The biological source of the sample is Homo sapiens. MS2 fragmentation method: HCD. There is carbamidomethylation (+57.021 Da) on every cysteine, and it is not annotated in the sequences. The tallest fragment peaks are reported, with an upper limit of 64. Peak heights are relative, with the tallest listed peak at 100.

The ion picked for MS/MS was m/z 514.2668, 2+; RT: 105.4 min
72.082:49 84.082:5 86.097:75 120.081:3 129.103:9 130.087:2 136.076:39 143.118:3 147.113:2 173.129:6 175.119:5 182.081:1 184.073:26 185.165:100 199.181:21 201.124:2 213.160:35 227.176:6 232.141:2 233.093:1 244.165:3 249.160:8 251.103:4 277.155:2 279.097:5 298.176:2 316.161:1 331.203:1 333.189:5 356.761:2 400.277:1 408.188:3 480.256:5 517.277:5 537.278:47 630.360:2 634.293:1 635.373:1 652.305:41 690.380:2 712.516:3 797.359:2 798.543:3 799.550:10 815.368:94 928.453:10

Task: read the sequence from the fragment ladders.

A neutral mass of 1026.519 Da follows from the precursor at m/z 514.2668 with charge 2+.

y series, reading in from the C-terminus, initial value water plus a proton (19.018):
y1 175.119: +156.101 = R
y2 232.141: +57.022 = G
y3 333.189: +101.048 = T
y4 480.256: +147.067 = F
y5 537.278: +57.022 = G
y6 652.305: +115.027 = a gap consistent with D
y7 815.368: +163.063 = Y
y8 928.453: +113.085 = L/I
Intact peptide (MH+) less the final y ion: 99.07 = V

Sequence with mass gaps: VLY<115.027>GFTGR. Read L as L or I.

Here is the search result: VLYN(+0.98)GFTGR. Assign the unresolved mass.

N(+0.98) accounts for the 115.027 gap (calc. 115.027).
Its calculated mass is 1026.513 Da, and the precursor gives 1026.519.

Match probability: 99%
Assigned peaks:
72.082	Imm-V
86.097	Imm-L/I
120.081	Imm-F
136.076	Imm-Y
175.119	y1+
185.165	a2+
213.160	b2+
232.141	y2+
249.160	int(LY-CO)
251.103	int(YN(+0.98)-CO)
277.155	int(LY)
279.097	int(YN(+0.98))
316.161	y3-NH3+
333.189	y3+
408.188	y7++
480.256	y4+
537.278	y5+
634.293	y6-H2O+
652.305	y6+
797.359	y7-H2O+
815.368	y7+
928.453	y8+